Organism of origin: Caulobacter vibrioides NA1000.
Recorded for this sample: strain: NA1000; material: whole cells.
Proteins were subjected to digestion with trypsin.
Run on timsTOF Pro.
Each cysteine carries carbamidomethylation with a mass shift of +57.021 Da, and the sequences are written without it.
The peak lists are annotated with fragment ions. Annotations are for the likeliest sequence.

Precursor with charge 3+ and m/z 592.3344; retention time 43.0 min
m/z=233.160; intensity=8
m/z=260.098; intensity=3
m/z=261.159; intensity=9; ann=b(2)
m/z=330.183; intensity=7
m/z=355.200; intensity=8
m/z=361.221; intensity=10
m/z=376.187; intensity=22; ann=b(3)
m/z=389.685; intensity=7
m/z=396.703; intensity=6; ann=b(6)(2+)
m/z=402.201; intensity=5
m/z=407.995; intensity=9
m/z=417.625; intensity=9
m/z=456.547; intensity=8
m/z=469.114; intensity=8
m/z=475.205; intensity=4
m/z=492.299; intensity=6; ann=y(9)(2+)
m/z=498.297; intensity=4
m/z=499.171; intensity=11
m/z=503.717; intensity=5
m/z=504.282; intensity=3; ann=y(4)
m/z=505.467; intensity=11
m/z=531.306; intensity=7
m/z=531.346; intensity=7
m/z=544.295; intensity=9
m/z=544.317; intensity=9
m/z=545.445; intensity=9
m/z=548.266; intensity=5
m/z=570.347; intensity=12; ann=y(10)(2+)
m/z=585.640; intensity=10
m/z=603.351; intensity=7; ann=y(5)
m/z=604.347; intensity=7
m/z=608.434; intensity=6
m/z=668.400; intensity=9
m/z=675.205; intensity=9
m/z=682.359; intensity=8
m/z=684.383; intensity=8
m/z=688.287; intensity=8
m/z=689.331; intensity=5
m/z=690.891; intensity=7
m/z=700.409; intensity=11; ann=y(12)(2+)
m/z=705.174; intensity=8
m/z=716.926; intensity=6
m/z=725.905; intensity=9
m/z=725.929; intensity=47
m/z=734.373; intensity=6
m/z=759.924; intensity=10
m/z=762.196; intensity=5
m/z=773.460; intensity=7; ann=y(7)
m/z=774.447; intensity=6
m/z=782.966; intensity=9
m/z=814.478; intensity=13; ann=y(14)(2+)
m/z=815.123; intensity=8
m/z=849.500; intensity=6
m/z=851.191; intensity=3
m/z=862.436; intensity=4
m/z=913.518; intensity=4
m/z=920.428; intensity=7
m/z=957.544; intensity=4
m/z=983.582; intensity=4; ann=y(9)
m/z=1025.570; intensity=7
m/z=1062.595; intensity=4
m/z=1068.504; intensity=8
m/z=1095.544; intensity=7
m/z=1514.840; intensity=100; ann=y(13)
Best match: FLDLM(+15.99)RPLGLVELSR - very strong, 99%
Elemental formula: C80H135N21O22S
Theoretical neutral mass: 1773.9811 Da
Intensity explained: 33%
Cleavages seen: 8 of 14
From protein: Acetolactate synthase small subunit (CCNA_02186, A0A0H3CBE5)
Location: 158-172
Observed mass: 1773.981 Da